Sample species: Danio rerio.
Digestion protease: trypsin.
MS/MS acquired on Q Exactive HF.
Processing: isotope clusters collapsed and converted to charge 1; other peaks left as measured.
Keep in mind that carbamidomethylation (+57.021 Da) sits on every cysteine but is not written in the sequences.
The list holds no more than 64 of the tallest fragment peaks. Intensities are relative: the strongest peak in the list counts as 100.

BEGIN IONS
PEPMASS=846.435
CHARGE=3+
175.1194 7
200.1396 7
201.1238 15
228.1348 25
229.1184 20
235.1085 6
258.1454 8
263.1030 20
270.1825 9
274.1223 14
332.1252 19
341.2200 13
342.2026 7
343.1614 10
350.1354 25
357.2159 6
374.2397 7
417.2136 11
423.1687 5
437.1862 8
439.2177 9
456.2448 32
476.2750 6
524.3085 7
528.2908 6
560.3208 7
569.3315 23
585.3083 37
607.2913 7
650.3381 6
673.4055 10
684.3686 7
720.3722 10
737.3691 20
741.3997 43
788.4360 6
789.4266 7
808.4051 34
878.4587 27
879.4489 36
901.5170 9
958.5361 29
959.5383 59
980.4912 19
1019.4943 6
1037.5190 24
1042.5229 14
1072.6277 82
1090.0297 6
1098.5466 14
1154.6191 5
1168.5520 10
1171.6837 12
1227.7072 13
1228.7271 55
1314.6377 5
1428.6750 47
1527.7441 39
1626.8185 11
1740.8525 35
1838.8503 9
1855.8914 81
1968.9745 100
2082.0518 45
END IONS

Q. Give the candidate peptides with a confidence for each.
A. LDINLLDNVVNCLYHGVGPQQR
Est. probability: 0.99
Also possible: none close

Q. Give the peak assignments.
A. {"y1": 175.1194, "y4": 528.2908, "y5": 585.3083, "y6": 684.3686, "y7": 741.3997, "y8": 878.4587, "y10": 1154.6191, "y11": 1314.6377, "y12": 1428.6750, "y13": 1527.7441, "y14": 1626.8185, "y15": 1740.8525, "y16": 1855.8914, "y17": 1968.9745, "y18": 2082.0518, "y19^2+": 1098.5466, "b2": 229.1184, "b3": 342.2026, "b4": 456.2448, "b5": 569.3315, "y16-17": 1838.8503, "y19-17^2+": 1090.0297, "b4-17": 439.2177, "a2": 201.1238, "internal IN-28": 200.1396, "internal IN": 228.1348, "internal CL": 274.1223, "internal INL": 341.2200, "internal DIN": 343.1614, "internal CLY": 437.1862}

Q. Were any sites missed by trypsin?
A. No missed sites.

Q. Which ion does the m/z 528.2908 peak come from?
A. For m/z 528.2908, the assignment is y4: the last 4 residues (PQQR), charge 1+.

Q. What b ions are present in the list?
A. b2, b3, b4 and b5.